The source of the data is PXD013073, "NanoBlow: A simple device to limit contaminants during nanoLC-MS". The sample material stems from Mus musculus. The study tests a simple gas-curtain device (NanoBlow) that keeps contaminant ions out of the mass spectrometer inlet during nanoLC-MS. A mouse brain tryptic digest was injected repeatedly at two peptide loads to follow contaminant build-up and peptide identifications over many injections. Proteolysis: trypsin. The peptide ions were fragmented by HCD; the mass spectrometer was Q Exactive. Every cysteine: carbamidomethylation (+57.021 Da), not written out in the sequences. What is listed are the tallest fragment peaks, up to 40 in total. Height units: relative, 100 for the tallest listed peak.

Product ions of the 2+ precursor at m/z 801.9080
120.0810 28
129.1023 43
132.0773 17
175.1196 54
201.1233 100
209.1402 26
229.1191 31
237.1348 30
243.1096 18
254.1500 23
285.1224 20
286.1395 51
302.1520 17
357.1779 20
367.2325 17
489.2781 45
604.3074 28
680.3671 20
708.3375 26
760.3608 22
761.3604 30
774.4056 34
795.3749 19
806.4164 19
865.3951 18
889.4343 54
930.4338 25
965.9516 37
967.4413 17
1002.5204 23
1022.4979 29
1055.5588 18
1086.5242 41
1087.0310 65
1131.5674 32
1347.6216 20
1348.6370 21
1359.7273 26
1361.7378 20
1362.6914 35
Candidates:
1. AALSEELDAVDTGVGR (confidence 99%)
Modifications: none; Calculated mass: 1601.7897 Da; Mass error: +7.3 ppm; Matched intensity: 28%; Bond coverage: 8 of 15; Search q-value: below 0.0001; Source protein: DNA fragmentation factor subunit alpha (Dffa, O54786); Position in protein: 214-229; Neutral mass: 1601.801 Da; Residues the ladder does not order: A1-L3, S4-E5, A9-V10, T12-G15
Peak annotations:
175.1196 → y1
489.2781 → y5
604.3074 → y6
774.4056 → y8
889.4343 → y9
1002.5204 → y10
1131.5674 → y11
1347.6216 → y13
286.1395 → internal DAV